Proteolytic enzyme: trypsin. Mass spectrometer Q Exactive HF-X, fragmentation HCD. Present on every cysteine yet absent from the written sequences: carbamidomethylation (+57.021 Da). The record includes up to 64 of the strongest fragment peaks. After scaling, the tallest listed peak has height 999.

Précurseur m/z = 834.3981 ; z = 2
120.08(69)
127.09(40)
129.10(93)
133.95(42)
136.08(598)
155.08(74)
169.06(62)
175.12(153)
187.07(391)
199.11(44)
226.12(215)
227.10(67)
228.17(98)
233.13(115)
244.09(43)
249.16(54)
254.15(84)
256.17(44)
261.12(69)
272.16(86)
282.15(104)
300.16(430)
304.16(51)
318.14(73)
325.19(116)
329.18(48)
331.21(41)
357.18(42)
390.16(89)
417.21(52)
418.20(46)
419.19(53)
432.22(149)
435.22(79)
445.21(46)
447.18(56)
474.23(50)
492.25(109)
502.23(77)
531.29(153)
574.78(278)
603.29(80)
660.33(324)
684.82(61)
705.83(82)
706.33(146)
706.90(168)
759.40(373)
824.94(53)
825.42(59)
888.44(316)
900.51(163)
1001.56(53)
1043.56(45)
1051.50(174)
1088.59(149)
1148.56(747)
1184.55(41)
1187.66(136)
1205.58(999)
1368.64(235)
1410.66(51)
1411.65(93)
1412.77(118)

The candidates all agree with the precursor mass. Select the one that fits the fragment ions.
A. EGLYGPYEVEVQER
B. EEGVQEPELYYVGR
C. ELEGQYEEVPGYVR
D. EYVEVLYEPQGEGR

A, EGLYGPYEVEVQER.

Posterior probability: 0.99
Peak identities:
| m/z | ion |
|---|---|
| 127.09 | int. GP-28 |
| 136.08 | imm(Y) |
| 155.08 | int. GP |
| 169.06 | b(2)-18 |
| 175.12 | y(1) |
| 187.07 | b(2) |
| 233.13 | int. PY-28 |
| 261.12 | int. PY |
| 272.16 | a(3) |
| 282.15 | b(3)-18 |
| 300.16 | b(3) |
| 304.16 | y(2) |
| 318.14 | int. YGP |
| 357.18 | int. EVQ |
| 390.16 | int. PYE |
| 432.22 | y(3) |
| 445.21 | b(4)-18 |
| 502.23 | b(5)-18 |
| 531.29 | y(4) |
| 574.78 | y(9)^2+ |
| 603.29 | y(10)^2+ |
| 660.33 | y(5) |
| 684.82 | y(11)^2+ |
| 759.40 | y(6) |
| 888.44 | y(7) |
| 1051.50 | y(8) |
| 1148.56 | y(9) |
| 1205.58 | y(10) |
| 1368.64 | y(11) |